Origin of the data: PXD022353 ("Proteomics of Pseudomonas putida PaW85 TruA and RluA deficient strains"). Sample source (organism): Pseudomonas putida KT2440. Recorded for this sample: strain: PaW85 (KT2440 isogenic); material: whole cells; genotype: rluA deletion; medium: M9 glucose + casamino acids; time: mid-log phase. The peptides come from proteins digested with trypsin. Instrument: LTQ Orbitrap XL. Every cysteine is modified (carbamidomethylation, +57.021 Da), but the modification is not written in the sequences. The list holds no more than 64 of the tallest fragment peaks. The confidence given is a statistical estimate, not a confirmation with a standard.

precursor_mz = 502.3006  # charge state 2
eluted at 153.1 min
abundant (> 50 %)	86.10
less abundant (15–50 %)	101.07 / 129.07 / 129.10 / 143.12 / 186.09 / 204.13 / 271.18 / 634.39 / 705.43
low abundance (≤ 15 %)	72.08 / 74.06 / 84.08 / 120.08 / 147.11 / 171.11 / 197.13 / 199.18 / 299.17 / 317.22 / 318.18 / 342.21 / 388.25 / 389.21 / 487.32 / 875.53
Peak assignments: 147.11 is y1, 204.13 is y2, 317.22 is y3, 388.25 is y4, 487.32 is y5, 634.39 is y6, 705.43 is y7, 875.53 is y9, 129.07 is b2, 186.09 is b3, 299.17 is b4, 129.10 is y1-H2O, 101.07 is a2, 271.18 is a4, 143.12 is internal GL-CO, 171.11 is internal GL, 318.18 is internal AFV, 389.21 is internal GLAF, 72.08 is immonium V, 84.08 is immonium K-NH3, 86.10 is immonium L/I, 120.08 is immonium F
Leading candidate: GAGLAFVALGK
ID confidence: confident, 99%
Runners-up: none in contention
PTMs: none
Molecular formula: C47H78N12O12
Calculated mass: 1002.5862 Da
Source protein: Dyp-type peroxidase family protein (PP_3248, Q88HV5)
Protein positions: 224-234
Organism: Pseudomonas putida